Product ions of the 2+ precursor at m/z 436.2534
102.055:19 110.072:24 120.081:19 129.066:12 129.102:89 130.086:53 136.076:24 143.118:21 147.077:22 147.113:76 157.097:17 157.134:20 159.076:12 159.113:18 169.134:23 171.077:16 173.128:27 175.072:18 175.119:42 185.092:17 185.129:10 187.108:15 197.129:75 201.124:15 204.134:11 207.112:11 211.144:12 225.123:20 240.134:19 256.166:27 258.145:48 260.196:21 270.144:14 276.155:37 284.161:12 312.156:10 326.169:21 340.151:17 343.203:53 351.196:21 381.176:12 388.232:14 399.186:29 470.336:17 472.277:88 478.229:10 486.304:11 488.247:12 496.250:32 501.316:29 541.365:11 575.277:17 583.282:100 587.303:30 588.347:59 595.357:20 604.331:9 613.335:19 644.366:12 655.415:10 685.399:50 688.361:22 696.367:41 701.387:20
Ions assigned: 175.119 y1 +R | 388.232 y3 +VN | 501.316 y4 +L | 588.347 y5 +S | 685.399 y6 +P | 343.203 y6++ | 187.108 b2 +VS | 284.161 b3 +P | 159.113 a2 | 256.166 a3
Call: VSPSLVNR (95%)
PTMs: none
Chemical formula: C37H66N12O12
Explained intensity: 19%
Bonds covered: 5 of 7
Observed mass: 870.492 Da

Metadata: The peptides come from proteins digested with trypsin. The spectra were recorded with HCD fragmentation.